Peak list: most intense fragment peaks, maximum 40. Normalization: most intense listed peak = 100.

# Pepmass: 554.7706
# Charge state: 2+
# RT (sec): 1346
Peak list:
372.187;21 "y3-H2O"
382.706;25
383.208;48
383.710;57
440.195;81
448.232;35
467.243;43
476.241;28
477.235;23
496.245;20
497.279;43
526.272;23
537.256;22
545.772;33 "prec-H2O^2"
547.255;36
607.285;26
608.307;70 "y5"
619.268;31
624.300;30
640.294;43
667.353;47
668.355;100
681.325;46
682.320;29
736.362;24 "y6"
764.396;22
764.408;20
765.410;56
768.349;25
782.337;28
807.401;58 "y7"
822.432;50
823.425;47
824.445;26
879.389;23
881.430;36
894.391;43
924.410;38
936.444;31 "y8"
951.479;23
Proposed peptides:
1. ATEAQFAENK, probable
PTMs: none | Elemental formula: C47H73N13O18 | Calculated mass: 1107.5197 Da | Precursor error: +6.3 ppm | Intensity explained: 16% | Bond coverage: 4 of 9 | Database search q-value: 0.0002 | Observed mass: 1107.527 Da | Order taken from the database: A1-T2, F6-K10

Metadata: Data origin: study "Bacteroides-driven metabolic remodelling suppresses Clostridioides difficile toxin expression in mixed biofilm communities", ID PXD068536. Origin (species): Phocaeicola dorei CL02T00C15. Sample details: strain: CL02T00C15; medium: SAB+ broth. The protease used was trypsin. What were the spectra measured on? timsTOF Pro.